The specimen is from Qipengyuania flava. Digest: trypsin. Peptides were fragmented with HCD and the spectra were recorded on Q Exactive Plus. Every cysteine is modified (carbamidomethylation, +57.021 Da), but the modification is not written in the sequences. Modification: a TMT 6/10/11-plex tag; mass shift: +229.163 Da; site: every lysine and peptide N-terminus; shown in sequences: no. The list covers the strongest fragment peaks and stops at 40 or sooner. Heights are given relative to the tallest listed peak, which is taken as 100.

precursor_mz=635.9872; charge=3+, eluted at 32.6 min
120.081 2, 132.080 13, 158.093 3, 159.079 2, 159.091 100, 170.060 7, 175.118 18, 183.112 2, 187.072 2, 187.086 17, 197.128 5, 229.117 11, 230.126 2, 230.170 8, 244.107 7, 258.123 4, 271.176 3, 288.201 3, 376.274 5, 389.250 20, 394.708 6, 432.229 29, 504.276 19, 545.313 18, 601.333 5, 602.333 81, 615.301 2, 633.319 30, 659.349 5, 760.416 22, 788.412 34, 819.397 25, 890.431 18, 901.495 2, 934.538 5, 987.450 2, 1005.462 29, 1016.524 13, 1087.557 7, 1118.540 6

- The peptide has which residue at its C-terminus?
  R, arginine.

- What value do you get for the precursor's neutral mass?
  The m/z less the proton mass (1.00728), all multiplied by 3, is 1904.940 Da.

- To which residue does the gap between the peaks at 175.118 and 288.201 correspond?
  A gap of 113.083 fits leucine or isoleucine (L/I), residue mass 113.084.

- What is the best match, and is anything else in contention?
  1) SDIGWLDAWEDTLR 99%

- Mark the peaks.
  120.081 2 none, 132.080 13 none, 158.093 3 y1-NH3, 159.079 2 none, 159.091 100 immonium W, 170.060 7 none, 175.118 18 y1, 183.112 2 none, 187.072 2 internal DA, 187.086 17 none, 197.128 5 none, 229.117 11 internal DI, 230.126 2 none, 230.170 8 intact tag, 244.107 7 internal GW, 258.123 4 internal AW, 271.176 3 y2-NH3, 288.201 3 y2, 376.274 5 none, 389.250 20 y3, 394.708 6 none, 432.229 29 b2, 504.276 19 y4, 545.313 18 b3, 601.333 5 none, 602.333 81 b4, 615.301 2 none, 633.319 30 y5, 659.349 5 none, 760.416 22 a5, 788.412 34 b5, 819.397 25 y6, 890.431 18 y7, 901.495 2 b6, 934.538 5 none, 987.450 2 y8-H2O, 1005.462 29 y8, 1016.524 13 b7, 1087.557 7 b8, 1118.540 6 y9

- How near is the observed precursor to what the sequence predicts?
  Compared with the calculated m/z (635.9897), the error amounts to -3.9 ppm.

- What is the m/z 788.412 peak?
  At m/z 788.412: b5, corresponding to the first 5 residues (SDIGW), charge 1+.

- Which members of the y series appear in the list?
  y1, y2, y3, y4, y5, y6, y7, y8 and y9.

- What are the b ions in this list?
  b2, b3, b4, b5, b6, b7 and b8.